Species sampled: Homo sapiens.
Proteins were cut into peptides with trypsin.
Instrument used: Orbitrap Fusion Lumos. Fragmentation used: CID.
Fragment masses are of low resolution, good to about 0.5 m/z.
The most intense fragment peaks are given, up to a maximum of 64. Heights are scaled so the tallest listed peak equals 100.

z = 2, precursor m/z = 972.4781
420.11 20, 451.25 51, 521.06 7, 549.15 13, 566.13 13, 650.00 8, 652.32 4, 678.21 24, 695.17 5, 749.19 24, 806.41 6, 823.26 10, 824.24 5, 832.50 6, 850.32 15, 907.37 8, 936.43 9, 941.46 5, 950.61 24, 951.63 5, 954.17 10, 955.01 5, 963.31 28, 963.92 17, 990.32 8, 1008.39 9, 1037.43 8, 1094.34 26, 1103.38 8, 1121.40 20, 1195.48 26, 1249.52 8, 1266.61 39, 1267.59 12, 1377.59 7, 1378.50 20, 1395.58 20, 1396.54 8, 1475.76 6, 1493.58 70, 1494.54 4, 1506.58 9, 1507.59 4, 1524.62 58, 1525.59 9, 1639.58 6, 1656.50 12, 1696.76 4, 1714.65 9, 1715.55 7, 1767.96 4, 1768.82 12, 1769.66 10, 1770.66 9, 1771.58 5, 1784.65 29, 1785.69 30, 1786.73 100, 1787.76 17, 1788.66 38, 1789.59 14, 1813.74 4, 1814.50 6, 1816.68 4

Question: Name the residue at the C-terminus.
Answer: Arginine, written R.

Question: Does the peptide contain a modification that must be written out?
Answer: Yes, record a TMTpro tag on the N-terminus.

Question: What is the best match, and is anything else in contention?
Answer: (+304.21)-DEEATGTIQEDYLR [99%]

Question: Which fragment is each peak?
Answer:
420.11 b1
451.25 y3
521.06 a2
549.15 b2
566.13 y4
678.21 b3
695.17 y5
749.19 b4
823.26 y6
824.24 y6 isotope
850.32 b5
907.37 b6
936.43 y7
963.31 p-H2O++
990.32 b7-H2O
1008.39 b7
1037.43 y8
1094.34 y9
1103.38 b8-H2O
1121.40 b8
1195.48 y10
1266.61 y11
1267.59 y11 isotope
1377.59 y12-H2O
1378.50 b10
1395.58 y12
1396.54 y12 isotope
1493.58 b11
1494.54 b11 isotope
1506.58 y13-H2O
1524.62 y13
1525.59 y13 isotope
1639.58 b12-NH3
1656.50 b12

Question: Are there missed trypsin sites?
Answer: No missed sites.